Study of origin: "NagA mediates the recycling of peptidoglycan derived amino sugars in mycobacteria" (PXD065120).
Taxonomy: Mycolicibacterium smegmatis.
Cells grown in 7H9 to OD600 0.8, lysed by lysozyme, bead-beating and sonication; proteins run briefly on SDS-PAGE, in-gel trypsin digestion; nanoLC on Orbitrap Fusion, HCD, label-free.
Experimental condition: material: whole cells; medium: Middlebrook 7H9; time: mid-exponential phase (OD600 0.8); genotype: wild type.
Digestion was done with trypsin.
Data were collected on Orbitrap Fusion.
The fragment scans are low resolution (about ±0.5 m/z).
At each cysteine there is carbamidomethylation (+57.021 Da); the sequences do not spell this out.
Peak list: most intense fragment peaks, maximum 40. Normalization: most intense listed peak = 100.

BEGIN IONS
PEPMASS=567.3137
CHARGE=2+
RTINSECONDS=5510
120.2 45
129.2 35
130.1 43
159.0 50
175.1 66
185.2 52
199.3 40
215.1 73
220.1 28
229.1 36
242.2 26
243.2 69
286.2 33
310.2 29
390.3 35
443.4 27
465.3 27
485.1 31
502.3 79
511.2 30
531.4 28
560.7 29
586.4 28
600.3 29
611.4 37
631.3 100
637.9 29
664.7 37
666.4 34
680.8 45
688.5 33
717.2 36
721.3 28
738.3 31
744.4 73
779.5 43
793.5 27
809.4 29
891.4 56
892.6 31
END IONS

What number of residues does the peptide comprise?
9 amino acid residues.

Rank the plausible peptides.
ELFLELVDR [99%]

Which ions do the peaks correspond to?
imm F (120.2), y1 (175.1), a2 (215.1), b2 (243.2), b3 (390.3), y4 (502.3), y5 (631.3), y6 (744.4), y7 (891.4), y7 M+1 (892.6)

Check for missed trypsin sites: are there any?
None.

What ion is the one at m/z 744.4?
At m/z 744.4: y6, corresponding to the last 6 residues (LELVDR), charge 1+.

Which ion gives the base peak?
m/z 631.3 is due to y5, that is, the last 5 residues (ELVDR), charge 1+.

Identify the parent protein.
CAIB/BAIF family protein (MSMEG_2073, A0QU46), residues 82 to 90.